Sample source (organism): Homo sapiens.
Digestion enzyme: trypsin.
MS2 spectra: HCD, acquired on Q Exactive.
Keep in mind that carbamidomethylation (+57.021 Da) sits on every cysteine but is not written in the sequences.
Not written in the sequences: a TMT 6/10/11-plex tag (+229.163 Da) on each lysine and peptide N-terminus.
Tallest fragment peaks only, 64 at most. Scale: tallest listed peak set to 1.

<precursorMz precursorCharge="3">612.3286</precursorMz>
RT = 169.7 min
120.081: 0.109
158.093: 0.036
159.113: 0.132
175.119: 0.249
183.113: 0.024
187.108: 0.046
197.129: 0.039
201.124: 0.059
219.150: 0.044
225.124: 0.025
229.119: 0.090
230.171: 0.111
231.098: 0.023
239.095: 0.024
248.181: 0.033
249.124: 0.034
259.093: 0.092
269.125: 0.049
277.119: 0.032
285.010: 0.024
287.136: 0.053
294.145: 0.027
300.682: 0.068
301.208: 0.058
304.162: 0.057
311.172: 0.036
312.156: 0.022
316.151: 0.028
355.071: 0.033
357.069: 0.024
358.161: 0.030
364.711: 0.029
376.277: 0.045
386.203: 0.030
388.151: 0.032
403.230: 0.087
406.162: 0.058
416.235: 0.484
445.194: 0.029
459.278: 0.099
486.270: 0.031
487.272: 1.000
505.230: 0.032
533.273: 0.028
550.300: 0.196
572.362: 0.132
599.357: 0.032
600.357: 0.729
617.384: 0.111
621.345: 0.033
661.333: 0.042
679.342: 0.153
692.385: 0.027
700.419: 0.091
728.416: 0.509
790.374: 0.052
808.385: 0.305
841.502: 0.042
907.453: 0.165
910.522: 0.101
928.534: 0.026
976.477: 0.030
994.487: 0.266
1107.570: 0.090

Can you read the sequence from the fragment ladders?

The precursor sits at m/z 612.3286 with charge 3+, so the neutral mass is 1833.964 Da.

Take water plus a proton (19.018) as the start and read the y series from the C-terminus:
y1 175.119: +156.101 = R
y2 304.162: +129.043 = E
y3 403.230: +99.068 = V
y4 550.300: +147.070 = F
y5 679.342: +129.042 = E
y6 808.385: +129.043 = E
y7 907.453: +99.068 = V
y8 994.487: +87.034 = S
y9 1107.570: +113.083 = L/I
From the final y ion to the whole peptide (MH+): 727.40 = residues not identified by this step

b ladder, read from the N-terminal end, beginning with a proton (1.007):
b1 301.208: +300.201 = A with the terminal +229.16
b2 416.235: +115.027 = D
b3 487.272: +71.037 = A
b4 600.357: +113.085 = L/I
b5 728.416: +128.059 = Q
b6 841.502: +113.086 = L/I
b7 928.534: +87.032 = S

The peptide ADALQLSVEEFVER is the match, with a theoretical mass of 1833.968 Da. The steps do not tell L from I, so the letters chosen there are not shown by the ladders.

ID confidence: 0.99
What each peak is: y1 at 175.12, y2 at 304.16, y3 at 403.23, y4 at 550.30, y5 at 679.34, y6 at 808.39, y7 at 907.45, y8 at 994.49, y9 at 1107.57, b1 at 301.21, b2 at 416.24, b3 at 487.27, b4 at 600.36, b5 at 728.42, b6 at 841.50, b7 at 928.53, y1-NH3 at 158.09, y2-NH3 at 287.14, y3-NH3 at 386.20, y4-NH3 at 533.27, y5-H2O at 661.33, y6-H2O at 790.37, y8-H2O at 976.48, b7-H2O at 910.52, a3 at 459.28, a4 at 572.36, a5 at 700.42, internal SV-CO at 159.11, internal LS-H2O at 183.11, internal SV at 187.11, internal LS at 201.12, internal VE at 229.12, internal EE-CO at 231.10, internal EF-CO at 249.12, internal EE at 259.09, internal EF at 277.12, internal SVE at 316.15, internal VEE at 358.16, internal EEF-H2O at 388.15, internal EEF at 406.16, internal SVEE at 445.19, internal VEEF at 505.23, imm(F) at 120.08, tag ion at 230.17